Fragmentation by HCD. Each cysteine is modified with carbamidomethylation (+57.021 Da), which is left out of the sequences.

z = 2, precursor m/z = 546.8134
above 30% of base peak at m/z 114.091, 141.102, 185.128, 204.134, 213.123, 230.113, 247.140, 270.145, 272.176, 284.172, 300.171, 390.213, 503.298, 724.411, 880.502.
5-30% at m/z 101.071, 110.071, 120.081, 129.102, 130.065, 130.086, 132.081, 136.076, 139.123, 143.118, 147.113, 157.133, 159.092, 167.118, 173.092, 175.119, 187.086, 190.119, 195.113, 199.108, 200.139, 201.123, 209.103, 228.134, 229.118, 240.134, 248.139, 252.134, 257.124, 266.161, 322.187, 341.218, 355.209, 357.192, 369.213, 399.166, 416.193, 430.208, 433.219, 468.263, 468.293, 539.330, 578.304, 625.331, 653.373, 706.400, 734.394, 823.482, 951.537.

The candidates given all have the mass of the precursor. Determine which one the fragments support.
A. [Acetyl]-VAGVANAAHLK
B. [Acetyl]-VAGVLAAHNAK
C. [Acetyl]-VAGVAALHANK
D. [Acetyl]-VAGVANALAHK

D, that is, [Acetyl]-VAGVANALAHK. How many b and y ions does each candidate match? 12 for A, 8 for B, 9 for C and 14 for D.

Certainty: 0.99
Annotation:
- 110.07: imm(H)
- 114.09: a1
- 129.10: y1-18
- 130.09: y1-17
- 147.11: y1
- 185.13: a2
- 195.11: b2-18
- 209.10: int. AH
- 213.12: b2
- 228.13: int. AGV
- 252.13: b3-18
- 257.12: int. ANA
- 266.16: y2-18
- 270.15: b3
- 284.17: y2
- 322.19: int. LAH
- 341.22: a4
- 355.21: y3
- 369.21: b4
- 468.29: y4
- 539.33: y5
- 625.33: b7
- 653.37: y6
- 724.41: y7
- 823.48: y8
- 880.50: y9
- 951.54: y10